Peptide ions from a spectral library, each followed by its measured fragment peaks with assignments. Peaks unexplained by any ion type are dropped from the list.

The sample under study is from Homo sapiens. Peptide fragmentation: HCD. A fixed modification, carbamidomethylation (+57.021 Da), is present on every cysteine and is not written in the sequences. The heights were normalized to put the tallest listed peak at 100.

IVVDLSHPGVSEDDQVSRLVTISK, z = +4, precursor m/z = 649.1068
m_z 101.072 | int 9 | label Q immonium / m_z 102.056 | int 7 | label E immonium / m_z 110.072 | int 24 | label H immonium / m_z 129.103 | int 22 | label y_1-H2O / m_z 130.087 | int 14 | label y_1-NH3 / m_z 147.113 | int 28 | label y_1 / m_z 155.082 | int 6 | label internal-PG / m_z 173.130 | int 6 | label internal-LS-CO
m_z 185.166 | int 100 | label a_2 / m_z 197.130 | int 27 | label internal-TI-H2O / m_z 201.124 | int 10 | label internal-LS / m_z 213.161 | int 44 | label b_2 / m_z 215.104 | int 6 | label internal-VD / m_z 215.140 | int 6 | label internal-TI / m_z 216.136 | int 6 | label y_2-H2O / m_z 225.100 | int 10 | label internal-SH
m_z 228.135 | int 4 | label internal-QV / m_z 234.146 | int 26 | label y_2 / m_z 254.151 | int 14 | label internal-PGV / m_z 341.184 | int 11 | label internal-PGVS / m_z 347.231 | int 6 | label y_3 / m_z 415.221 | int 4 | label internal-VDLS / m_z 448.278 | int 9 | label y_4 / m_z 453.211 | int 7 | label internal-DLSH
m_z 565.849 | int 8 | label y_10²⁺ / m_z 610.666 | int 7 | label y_17³⁺ / m_z 623.366 | int 8 | label y_11²⁺ / m_z 656.344 | int 11 | label y_18³⁺ / m_z 685.355 | int 5 | label y_19³⁺ / m_z 723.054 | int 14 | label y_20³⁺ / m_z 761.397 | int 25 | label y_21³⁺ / m_z 788.915 | int 7 | label y_14²⁺
m_z 789.412 | int 7 | label y_14²⁺ 13C / m_z 794.420 | int 88 | label y_22³⁺ / m_z 827.442 | int 19 | label y_23³⁺ / m_z 866.959 | int 7 | label y_16²⁺ / m_z 915.489 | int 82 | label y_17²⁺ / m_z 984.018 | int 6 | label y_18²⁺ / m_z 1027.540 | int 6 | label y_19²⁺
P(correct): 99%

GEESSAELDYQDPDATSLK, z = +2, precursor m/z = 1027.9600
m_z 147.113 | int 7 | label y_1 / m_z 159.076 | int 4 | label a_2 / m_z 187.072 | int 12 | label b_2 / m_z 298.102 | int 5 | label b_3-H2O / m_z 316.114 | int 9 | label b_3 / m_z 347.228 | int 12 | label y_3 / m_z 429.197 | int 7 | label internal-AELD / m_z 519.313 | int 22 | label y_5
m_z 561.217 | int 11 | label b_6 / m_z 731.394 | int 100 | label y_7 / m_z 846.432 | int 39 | label y_8 / m_z 974.483 | int 28 | label y_9 / m_z 1137.541 | int 36 | label y_10 / m_z 1252.558 | int 66 | label y_11 / m_z 1365.658 | int 36 | label y_12 / m_z 1494.691 | int 11 | label y_13
P(correct): 99%